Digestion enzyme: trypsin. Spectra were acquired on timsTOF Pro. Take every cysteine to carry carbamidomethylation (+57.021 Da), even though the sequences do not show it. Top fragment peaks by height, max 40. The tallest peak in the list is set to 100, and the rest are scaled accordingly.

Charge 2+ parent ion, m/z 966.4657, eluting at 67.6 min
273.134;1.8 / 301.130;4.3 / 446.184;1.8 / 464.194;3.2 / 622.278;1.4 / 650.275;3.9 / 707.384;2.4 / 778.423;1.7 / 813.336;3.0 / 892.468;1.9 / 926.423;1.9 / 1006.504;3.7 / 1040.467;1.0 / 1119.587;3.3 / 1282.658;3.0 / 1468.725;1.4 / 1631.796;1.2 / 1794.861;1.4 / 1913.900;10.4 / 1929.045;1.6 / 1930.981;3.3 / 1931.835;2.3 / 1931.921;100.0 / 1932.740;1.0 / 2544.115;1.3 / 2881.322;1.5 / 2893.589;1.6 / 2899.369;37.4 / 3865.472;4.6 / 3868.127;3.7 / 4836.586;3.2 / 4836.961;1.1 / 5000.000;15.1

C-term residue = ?
Arginine (R).

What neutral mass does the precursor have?
Mass (neutral) 1930.917 Da, computed as (m/z − 1.00728) × 2.

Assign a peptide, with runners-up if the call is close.
HYYWYLNNAGTNFLR [secure, 99%]

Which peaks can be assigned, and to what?
707.384 y6, 778.423 y7, 892.468 y8, 1006.504 y9, 1119.587 y10, 1282.658 y11, 1468.725 y12, 1631.796 y13, 1794.861 y14, 301.130 b2, 464.194 b3, 650.275 b4, 813.336 b5, 926.423 b6, 1040.467 b7, 446.184 b3-H2O, 273.134 a2, 622.278 a4, 1931.921 prec

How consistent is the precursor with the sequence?
Against the calculated m/z of 966.4630, the error is +2.8 ppm.

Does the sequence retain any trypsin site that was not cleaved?
Missed sites: 0.

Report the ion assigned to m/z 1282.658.
The m/z 1282.658 peak is y11, meaning the last 11 residues (YLNNAGTNFLR), charge 1+.